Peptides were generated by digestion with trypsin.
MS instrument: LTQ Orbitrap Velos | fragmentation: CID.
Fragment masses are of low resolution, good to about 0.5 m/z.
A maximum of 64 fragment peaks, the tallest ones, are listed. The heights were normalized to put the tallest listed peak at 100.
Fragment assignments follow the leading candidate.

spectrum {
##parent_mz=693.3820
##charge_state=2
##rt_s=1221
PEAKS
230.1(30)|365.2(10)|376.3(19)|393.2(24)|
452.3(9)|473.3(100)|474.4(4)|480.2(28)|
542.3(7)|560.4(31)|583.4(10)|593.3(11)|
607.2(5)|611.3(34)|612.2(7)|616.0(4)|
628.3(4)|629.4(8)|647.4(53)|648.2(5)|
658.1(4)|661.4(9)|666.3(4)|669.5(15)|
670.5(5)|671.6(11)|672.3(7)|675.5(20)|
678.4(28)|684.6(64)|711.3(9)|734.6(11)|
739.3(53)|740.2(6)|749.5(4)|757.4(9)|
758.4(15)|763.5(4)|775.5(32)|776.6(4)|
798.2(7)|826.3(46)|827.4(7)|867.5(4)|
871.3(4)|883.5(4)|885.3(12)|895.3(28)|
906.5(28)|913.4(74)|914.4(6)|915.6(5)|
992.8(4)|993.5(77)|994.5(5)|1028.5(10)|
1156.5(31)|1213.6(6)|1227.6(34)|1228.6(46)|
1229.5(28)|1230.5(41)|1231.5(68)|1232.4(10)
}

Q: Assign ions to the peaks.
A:
365.2 → a1
376.3 → y1
393.2 → b1
452.3 → a2
473.3 → y2
474.4 → y2 M+1
480.2 → b2
542.3 → y3-H2O
560.4 → y3
583.4 → a3
593.3 → b3-H2O
611.3 → b3
612.2 → b3 M+1
629.4 → y4-H2O
647.4 → y4
648.2 → y4 M+1
684.6 → precursor-H2O^2+
711.3 → a4
739.3 → b4
740.2 → b4 M+1
757.4 → y5-H2O
758.4 → y5-NH3
775.5 → y5
776.6 → y5 M+1
826.3 → b5
827.4 → b5 M+1
895.3 → b6-H2O
906.5 → y6
913.4 → b6
914.4 → b6 M+1
993.5 → y7
994.5 → y7 M+1

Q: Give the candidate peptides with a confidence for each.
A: [TMT6plex]-YSMQSSPK[TMT6plex]
Reliability: near certain, 99%

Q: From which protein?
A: Cathepsin D (Ctsd, P18242), residues 55 to 62.

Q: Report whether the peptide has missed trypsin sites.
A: Missed sites: 0.